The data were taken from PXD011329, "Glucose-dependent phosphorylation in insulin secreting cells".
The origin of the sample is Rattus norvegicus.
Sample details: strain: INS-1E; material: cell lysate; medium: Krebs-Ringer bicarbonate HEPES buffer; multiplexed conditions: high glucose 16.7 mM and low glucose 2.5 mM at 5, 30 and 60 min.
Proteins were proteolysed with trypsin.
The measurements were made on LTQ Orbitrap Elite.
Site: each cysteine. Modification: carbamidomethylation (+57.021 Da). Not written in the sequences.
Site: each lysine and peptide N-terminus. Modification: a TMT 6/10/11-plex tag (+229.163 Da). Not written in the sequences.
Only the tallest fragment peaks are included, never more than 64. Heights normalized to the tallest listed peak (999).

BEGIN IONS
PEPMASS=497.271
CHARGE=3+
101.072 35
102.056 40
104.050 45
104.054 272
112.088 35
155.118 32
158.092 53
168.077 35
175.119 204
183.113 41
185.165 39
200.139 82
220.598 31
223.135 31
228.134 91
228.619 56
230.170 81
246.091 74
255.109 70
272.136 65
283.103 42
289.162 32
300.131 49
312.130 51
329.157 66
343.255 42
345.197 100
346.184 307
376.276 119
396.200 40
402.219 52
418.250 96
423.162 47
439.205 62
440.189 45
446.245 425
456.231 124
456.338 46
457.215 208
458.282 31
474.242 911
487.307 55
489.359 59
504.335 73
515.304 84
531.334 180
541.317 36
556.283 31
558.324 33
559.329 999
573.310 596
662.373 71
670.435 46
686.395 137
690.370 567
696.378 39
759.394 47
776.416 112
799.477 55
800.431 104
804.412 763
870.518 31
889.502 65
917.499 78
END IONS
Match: DTLMNLVQGNR
Estimated probability: 99%
Calculated monoisotopic mass: 1488.7922 Da
Explained intensity: 82%
Backbone bonds with an ion: 10 of 10
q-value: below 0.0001
Explained peaks: b3 = 559.329, y4 = 474.242, b5 = 804.412, y5 = 573.310, b4 = 690.370, b2 = 446.245, y3 = 346.184, imm. M = 104.054, y4-NH3 = 457.215, y1 = 175.119, a3 = 531.334, y6 = 686.395, y4-H2O = 456.231, a5 = 776.416, y7 = 800.431, b1 = 345.197, a2 = 418.250, int NL = 228.134, int NL-CO = 200.139, tag ion = 230.170, b6 = 917.499, int MN = 246.091, a4 = 662.373, y3-NH3 = 329.157, a6 = 889.502, y2-NH3 = 272.136, y1-NH3 = 158.092, int QGN = 300.131, b3-H2O = 541.317, imm. R-NH3 = 112.088, imm. Q = 101.072, y2 = 289.162, y5-NH3 = 556.283